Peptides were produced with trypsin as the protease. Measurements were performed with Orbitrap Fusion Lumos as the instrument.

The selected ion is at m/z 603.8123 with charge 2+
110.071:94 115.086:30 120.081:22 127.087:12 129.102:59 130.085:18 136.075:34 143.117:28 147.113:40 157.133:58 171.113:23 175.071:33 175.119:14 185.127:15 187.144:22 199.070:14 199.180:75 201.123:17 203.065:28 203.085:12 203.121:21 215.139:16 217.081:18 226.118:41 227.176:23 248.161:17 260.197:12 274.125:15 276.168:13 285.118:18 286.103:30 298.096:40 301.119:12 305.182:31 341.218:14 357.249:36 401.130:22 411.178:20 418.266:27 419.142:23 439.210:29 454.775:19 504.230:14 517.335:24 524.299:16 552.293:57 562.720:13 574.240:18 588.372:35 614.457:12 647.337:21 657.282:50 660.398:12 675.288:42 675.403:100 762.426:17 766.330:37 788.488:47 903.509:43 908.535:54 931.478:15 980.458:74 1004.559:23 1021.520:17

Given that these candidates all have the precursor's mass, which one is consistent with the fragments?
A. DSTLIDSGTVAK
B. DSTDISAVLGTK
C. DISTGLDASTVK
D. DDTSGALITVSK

Candidate B, DSTDISAVLGTK.

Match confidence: 99%
Matched peaks: y1 147.113; y2 248.161; y3 305.182; y4 418.266; y5 517.335; y6 588.372; y7 675.403; y8 788.488; y9 903.509; y10 1004.559; b2 203.065; b4 419.142; y1-H2O 129.102; y1-NH3 130.085; b3-H2O 286.103; b4-H2O 401.130; a2 175.071; AVLG internal 341.218
Looks chimeric with: HC(cam)IYTPQPGFHLPLK, 3+, precursor 603.31. Ions: y2 260.197; b2 298.096; y3 357.249; b3 411.178; b5 675.288; y8 908.535